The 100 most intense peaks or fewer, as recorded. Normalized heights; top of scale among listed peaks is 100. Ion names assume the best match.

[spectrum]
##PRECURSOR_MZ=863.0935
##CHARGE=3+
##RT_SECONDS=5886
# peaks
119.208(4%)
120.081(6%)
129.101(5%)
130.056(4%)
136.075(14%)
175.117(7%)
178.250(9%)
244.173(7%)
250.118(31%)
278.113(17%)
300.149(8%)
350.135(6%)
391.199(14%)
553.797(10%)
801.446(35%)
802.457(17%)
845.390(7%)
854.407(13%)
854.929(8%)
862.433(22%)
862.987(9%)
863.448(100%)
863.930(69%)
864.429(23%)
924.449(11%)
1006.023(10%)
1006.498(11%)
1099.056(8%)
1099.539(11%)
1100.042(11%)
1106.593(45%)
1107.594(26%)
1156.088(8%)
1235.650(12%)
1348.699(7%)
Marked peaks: Y immonium (136.075), y1 (175.117), a2 (250.118), b2 (278.113), int. GEY (350.135), b3 (391.199), y10^2 (553.797), y7 (801.446), y18^2 (1006.023), y20^2 (1099.056), y10 (1106.593), y10 M+1 (1107.594), y11 (1235.650), y12 (1348.699)
Shortlist:
#1 NYLGEYGELAELEPAHPSESLLR: strong, 90%
Elemental formula: C115H175N29O39
Calculated monoisotopic mass: 2586.2602 Da
Error: -0.6 ppm
Intensity explained: 40%
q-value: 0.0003
Neutral mass: 2586.259 Da

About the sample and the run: The sample: organism: Saccharomyces cerevisiae. Proteins were digested with trypsin. Fragmented by HCD.